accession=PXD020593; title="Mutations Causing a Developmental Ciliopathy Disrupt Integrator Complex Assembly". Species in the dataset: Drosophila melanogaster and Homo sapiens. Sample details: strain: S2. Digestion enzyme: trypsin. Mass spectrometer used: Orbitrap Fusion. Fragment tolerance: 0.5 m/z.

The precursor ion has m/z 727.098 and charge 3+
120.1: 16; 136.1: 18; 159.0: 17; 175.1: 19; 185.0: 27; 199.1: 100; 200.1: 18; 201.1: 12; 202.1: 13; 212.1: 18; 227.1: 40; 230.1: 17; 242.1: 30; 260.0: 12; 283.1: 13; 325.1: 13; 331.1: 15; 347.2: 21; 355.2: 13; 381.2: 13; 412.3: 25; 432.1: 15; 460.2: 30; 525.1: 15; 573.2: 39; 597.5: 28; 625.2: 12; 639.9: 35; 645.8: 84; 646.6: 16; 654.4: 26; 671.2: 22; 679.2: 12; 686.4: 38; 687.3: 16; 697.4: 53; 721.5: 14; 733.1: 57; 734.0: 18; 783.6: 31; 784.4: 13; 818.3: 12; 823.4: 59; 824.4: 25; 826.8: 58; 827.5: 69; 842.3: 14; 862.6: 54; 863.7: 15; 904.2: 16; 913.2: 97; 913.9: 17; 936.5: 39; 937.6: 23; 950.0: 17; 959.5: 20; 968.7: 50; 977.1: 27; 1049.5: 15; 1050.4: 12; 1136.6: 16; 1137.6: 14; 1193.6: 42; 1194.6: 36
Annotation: 175.1 is y1 +R | 347.2 is y3 +TA | 460.2 is y4 +L | 573.2 is y5 +L | 686.4 is y6 +L | 823.4 is y7 +H | 412.3 is y7++ | 936.5 is y8 +L | 1049.5 is y9 +L | 1136.6 is y10 +S | 1193.6 is y11 +G | 597.5 is y11++ | 654.4 is y12++ +L | 697.4 is y13++ +S | 733.1 is y14++ +A | 783.6 is y15++ +T | 826.8 is y16++ +S | 862.6 is y17++ +A | 913.2 is y18++ +T | 977.1 is y19++ +Q | 227.1 is b2 +LL | 355.2 is b3 +Q | 199.1 is a2 | 687.3 is y6 M+1 | 824.4 is y7 M+1 | 937.6 is y8 M+1 | 1050.4 is y9 M+1 | 1137.6 is y10 M+1 | 1194.6 is y11 M+1
Top hit: LLQTASTASLGSLLHLLLTAR
Estimated probability: 0.99
Modified residues: none
Chemical formula: C97H171N27O29
Calculated mass: 2178.2736 Da
Explained intensity: 59%
Backbone bonds with an ion: 18 of 20
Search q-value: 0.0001
Precursor neutral mass: 2178.272 Da
Order taken from the database: T19-A20